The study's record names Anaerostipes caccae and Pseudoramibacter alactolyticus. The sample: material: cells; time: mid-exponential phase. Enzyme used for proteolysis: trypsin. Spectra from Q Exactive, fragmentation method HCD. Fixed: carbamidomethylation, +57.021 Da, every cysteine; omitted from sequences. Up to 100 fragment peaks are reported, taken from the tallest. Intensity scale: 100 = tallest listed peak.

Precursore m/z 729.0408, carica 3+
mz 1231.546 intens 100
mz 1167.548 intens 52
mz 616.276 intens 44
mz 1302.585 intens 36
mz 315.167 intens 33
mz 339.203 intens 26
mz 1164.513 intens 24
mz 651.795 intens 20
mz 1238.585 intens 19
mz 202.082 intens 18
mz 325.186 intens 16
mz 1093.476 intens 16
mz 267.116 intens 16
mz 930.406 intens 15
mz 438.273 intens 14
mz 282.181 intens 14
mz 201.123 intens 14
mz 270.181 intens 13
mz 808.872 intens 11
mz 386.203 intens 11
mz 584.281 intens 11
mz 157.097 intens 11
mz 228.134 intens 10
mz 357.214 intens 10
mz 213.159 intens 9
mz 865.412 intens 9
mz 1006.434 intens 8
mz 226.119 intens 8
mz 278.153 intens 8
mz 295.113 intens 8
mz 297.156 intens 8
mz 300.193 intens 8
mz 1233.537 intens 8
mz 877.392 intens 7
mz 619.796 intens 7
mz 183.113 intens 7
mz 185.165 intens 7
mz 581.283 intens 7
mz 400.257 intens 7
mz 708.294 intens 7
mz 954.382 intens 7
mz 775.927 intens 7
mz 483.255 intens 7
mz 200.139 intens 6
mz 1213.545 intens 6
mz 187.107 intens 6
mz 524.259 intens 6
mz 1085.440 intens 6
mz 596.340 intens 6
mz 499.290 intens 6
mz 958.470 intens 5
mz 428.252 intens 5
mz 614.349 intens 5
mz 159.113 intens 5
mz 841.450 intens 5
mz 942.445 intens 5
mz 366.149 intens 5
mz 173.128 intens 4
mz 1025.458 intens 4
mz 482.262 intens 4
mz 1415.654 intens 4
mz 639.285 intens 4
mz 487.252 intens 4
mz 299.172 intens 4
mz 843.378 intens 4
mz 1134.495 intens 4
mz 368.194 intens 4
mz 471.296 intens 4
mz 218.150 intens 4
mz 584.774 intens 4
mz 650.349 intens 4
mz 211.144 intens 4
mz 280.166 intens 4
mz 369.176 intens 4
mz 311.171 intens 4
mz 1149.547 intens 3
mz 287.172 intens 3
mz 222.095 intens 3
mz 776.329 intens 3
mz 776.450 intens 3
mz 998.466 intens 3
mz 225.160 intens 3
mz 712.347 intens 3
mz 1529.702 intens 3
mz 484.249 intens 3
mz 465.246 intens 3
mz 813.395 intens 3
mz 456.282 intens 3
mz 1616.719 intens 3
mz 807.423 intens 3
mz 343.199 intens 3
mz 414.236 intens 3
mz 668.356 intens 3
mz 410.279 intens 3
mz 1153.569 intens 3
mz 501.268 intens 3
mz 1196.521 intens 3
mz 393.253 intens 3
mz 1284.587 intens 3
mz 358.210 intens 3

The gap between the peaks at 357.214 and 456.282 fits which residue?
Observed difference: 99.068. Matching residue: valine (V). Residue mass: 99.068.

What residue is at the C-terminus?
K, that is, lysine.

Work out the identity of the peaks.
278.153 [y2 +MK] | 524.259 [y4 +M(ox)V] | 639.285 [y5 +D] | 877.392 [y7 +TH] | 1006.434 [y8 +E] | 1134.495 [y9 +Q] | 1231.546 [y10 +P] | 616.276 [y10²⁺] | 1302.585 [y11 +A] | 651.795 [y11²⁺] | 1415.654 [y12 +I] | 1529.702 [y13 +N] | 808.872 [y14²⁺ +S] | 865.412 [y15²⁺ +L] | 958.470 [y17²⁺ +SV] | 157.097 [b2 +GV] | 270.181 [b3 +I] | 357.214 [b4 +S] | 456.282 [b5 +V] | 712.347 [y6-CH4SO] | 813.395 [y7-CH4SO] | 1167.548 [y10-CH4SO] | 1213.545 [y10-H2O] | 584.281 [y10-CH4SO²⁺] | 1238.585 [y11-CH4SO] | 1284.587 [y11-H2O] | 619.796 [y11-CH4SO²⁺] | 339.203 [b4-H2O] | 438.273 [b5-H2O] | 282.181 [internal IAP] | 297.156 [internal APQ] | 299.172 [internal NIA] | 300.193 [internal VIS] | 315.167 [internal LSN] | 386.203 [internal SNIA] | 414.236 [internal VLSN] | 428.252 [internal LSNI] | 708.294 [internal PQETHD]

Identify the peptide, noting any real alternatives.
{"GVISVLSNIAPQETHDM(ox)VMK": "95%"}
Probably co-isolated: MYAYSFDGYWR, 2+, precursor 729.81. Ions: 295.113 [b2] | 366.149 [b3] | 581.283 [y4] | 843.378 [y6] | 930.406 [y7] | 1093.476 [y8] | 1164.513 [y9]